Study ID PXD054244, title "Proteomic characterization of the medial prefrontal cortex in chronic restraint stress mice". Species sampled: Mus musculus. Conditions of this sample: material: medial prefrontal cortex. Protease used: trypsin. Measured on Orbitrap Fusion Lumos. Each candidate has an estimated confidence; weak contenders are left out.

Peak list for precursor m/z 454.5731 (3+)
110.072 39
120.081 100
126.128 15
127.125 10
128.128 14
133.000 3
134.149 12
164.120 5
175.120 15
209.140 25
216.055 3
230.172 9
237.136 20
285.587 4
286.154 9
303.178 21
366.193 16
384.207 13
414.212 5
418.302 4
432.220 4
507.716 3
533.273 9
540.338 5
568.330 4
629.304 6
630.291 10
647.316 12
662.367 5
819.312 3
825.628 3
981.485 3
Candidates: {"HVFALFNTEQR": "60%", "HVFAIFNTEQR": "40%"}
Precursor neutral mass: 1360.697 Da
Fragment annotation for the leading candidate:
110.072 39 immonium H
120.081 100 immonium F
126.128 15 ?
127.125 10 ?
128.128 14 ?
133.000 3 ?
134.149 12 ?
164.120 5 ?
175.120 15 y1
209.140 25 a2
216.055 3 ?
230.172 9 ?
237.136 20 b2
285.587 4 ?
286.154 9 y2-NH3
303.178 21 y2
366.193 16 b3-H2O
384.207 13 b3
414.212 5 y3-H2O
418.302 4 ?
432.220 4 y3
507.716 3 ?
533.273 9 y4
540.338 5 ?
568.330 4 b5
629.304 6 y5-H2O
630.291 10 y5-NH3
647.316 12 y5
662.367 5 ?
819.312 3 ?
825.628 3 ?
981.485 3 ?